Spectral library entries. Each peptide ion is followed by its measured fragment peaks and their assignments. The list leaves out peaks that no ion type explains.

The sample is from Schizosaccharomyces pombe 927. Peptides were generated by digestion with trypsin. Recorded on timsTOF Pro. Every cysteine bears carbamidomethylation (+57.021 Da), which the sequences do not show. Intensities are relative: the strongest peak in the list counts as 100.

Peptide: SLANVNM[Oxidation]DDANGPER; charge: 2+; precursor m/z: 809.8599
386.204 38 b4
401.217 14 y3
457.278 23 a5
458.234 55 y4
468.241 26 b5-NH3
485.270 46 b5
572.277 31 y5
582.289 15 b6-NH3
643.323 26 y6
674.289 13 y12^2+
701.291 21 y13-NH3^2+
758.356 33 y7
873.363 33 y8
1020.409 26 y9
1116.459 13 y10-H2O
1134.453 100 y10
1418.594 83 y13
Posterior probability: 99%